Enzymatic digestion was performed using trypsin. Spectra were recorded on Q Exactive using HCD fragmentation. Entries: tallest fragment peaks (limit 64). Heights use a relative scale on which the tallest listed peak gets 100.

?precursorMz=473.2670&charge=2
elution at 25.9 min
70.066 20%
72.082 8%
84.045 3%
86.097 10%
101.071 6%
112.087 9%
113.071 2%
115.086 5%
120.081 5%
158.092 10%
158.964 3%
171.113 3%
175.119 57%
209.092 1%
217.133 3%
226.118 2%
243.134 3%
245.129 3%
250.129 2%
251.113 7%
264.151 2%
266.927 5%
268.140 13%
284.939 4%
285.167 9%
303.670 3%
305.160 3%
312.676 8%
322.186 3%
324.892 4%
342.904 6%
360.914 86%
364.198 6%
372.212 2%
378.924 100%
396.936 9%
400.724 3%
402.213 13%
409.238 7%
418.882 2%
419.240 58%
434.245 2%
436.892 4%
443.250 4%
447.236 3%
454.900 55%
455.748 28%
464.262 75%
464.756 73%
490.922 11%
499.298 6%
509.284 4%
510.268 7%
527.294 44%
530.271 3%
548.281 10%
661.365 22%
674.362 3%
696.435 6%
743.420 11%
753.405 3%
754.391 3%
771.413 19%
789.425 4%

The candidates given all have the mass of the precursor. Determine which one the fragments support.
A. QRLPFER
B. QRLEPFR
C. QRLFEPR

Best fit: B
Matched fragment ions of the b and y series: 6 for A, 11 for B and 7 for C.

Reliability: 0.99
Peaks accounted for: imm P = 70.066 | imm E-H2O = 84.045 | imm L/I = 86.097 | a1 = 101.071 | imm R-NH3 = 112.087 | imm F = 120.081 | y1-NH3 = 158.092 | y1 = 175.119 | internal PF-CO = 217.133 | internal LE = 243.134 | internal PF = 245.129 | b4 2+ = 264.151 | b2-NH3 = 268.140 | b2 = 285.167 | b5-H2O 2+ = 303.670 | y2-NH3 = 305.160 | b5 2+ = 312.676 | y2 = 322.186 | y6-NH3 2+ = 400.724 | y3-NH3 = 402.213 | y6 2+ = 409.238 | y3 = 419.240 | prec-H2O 2+ = 464.262 | prec-NH3 2+ = 464.756 | a4 = 499.298 | b4-H2O = 509.284 | b4-NH3 = 510.268 | b4 = 527.294 | y4-H2O = 530.271 | y4 = 548.281 | y5 = 661.365 | a6 = 743.420 | b6-H2O = 753.405 | b6-NH3 = 754.391 | b6 = 771.413